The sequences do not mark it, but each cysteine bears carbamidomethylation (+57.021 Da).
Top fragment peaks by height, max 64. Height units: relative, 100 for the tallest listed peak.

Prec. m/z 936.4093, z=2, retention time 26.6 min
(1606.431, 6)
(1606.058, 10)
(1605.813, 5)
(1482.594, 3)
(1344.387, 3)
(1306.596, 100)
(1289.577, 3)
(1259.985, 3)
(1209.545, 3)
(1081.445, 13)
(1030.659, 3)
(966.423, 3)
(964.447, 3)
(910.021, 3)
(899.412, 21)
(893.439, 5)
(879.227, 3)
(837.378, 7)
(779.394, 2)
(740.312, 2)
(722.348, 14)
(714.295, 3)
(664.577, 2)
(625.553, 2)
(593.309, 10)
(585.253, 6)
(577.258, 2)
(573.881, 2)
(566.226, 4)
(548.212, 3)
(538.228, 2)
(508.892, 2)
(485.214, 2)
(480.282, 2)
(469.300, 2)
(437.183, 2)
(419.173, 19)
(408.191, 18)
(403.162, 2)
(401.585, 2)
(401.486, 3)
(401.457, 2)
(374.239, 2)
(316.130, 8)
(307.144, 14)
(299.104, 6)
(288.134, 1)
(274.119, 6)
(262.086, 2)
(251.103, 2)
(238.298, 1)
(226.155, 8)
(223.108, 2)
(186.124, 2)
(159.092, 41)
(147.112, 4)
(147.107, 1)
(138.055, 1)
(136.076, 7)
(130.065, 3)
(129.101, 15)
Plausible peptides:
1) YSWEPKDEDEGKTCK - near certain
Chemical formula: C80H118N20O30S
Precursor error: -0.2 ppm
Backbone bonds with an ion: 12 of 14
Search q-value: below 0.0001
Protein: Large ribosomal subunit protein uL22 (G4VMA5)
Protein positions: 4-18
Residues the ladder does not order: Y1-S2, G11-K12
Assigned peaks:
(1606.431, 6) unknown
(1606.058, 10) unknown
(1605.813, 5) unknown
(1482.594, 3) unknown
(1344.387, 3) unknown
(1306.596, 100) y11
(1289.577, 3) y11-NH3
(1259.985, 3) unknown
(1209.545, 3) y10
(1081.445, 13) y9
(1030.659, 3) unknown
(966.423, 3) y8
(964.447, 3) unknown
(910.021, 3) unknown
(899.412, 21) unknown
(893.439, 5) unknown
(879.227, 3) unknown
(837.378, 7) y7
(779.394, 2) unknown
(740.312, 2) unknown
(722.348, 14) y6
(714.295, 3) int. PKDEDE
(664.577, 2) unknown
(625.553, 2) unknown
(593.309, 10) y5
(585.253, 6) int. PKDED
(577.258, 2) unknown
(573.881, 2) unknown
(566.226, 4) b4
(548.212, 3) b4-H2O
(538.228, 2) a4
(508.892, 2) unknown
(485.214, 2) unknown
(480.282, 2) unknown
(469.300, 2) unknown
(437.183, 2) b3
(419.173, 19) b3-H2O
(408.191, 18) y3
(403.162, 2) int. SWE
(401.585, 2) unknown
(401.486, 3) unknown
(401.457, 2) unknown
(374.239, 2) unknown
(316.130, 8) int. WE
(307.144, 14) y2
(299.104, 6) unknown
(288.134, 1) int. WE-CO
(274.119, 6) int. SW
(262.086, 2) int. TC
(251.103, 2) b2
(238.298, 1) unknown
(226.155, 8) int. PK
(223.108, 2) a2
(186.124, 2) int. GK
(159.092, 41) imm. W
(147.112, 4) y1
(147.107, 1) unknown
(138.055, 1) unknown
(136.076, 7) imm. Y
(130.065, 3) unknown
(129.101, 15) y1-H2O

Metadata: The sample under study is from Schistosoma mansoni. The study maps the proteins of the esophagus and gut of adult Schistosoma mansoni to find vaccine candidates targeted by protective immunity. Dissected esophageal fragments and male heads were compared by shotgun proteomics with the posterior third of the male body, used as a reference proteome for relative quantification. The sample: material: esophageal fragment; time: adult, 45 days after mouse infection. Digestion protease: trypsin.